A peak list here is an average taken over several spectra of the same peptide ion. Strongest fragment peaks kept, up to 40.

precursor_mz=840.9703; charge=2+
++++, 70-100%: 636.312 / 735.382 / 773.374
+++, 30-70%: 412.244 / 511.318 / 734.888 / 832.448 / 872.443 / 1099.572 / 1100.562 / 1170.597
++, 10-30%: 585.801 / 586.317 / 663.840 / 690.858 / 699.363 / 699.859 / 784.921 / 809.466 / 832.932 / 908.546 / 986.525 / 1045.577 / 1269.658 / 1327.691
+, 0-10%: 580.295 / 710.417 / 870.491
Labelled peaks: y5+ at 636.31 | y6+ at 773.37 | y7+ at 872.44 | y9+ at 1099.57 | y10+ at 1170.60 | y10++ at 585.80 | y11+ at 1269.66 | y12++ at 663.84 | y13++ at 699.36 | y14++ at 734.89 | b5+ at 412.24 | b6+ at 511.32 | b9+ at 809.47 | b10+ at 908.55 | b11+ at 1045.58 | y13-NH3++ at 690.86 | p-NH3++ at 832.45 | y9+ 13C at 1100.56
Sequences that fit: {"LVAAGVANLVHGFAWR": "99%"}
Mods: none
Chemical formula: C79H121N23O18
Protein match: Dimethylnonatriene synthase (CYP92C5, A0A1D6HSP4)
Organism: Zea mays
Residues the ladder does not order: L1-V2, N8-L9, G12-R16

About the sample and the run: Sample source (organism): Zea mays. How were the ions fragmented? By CID.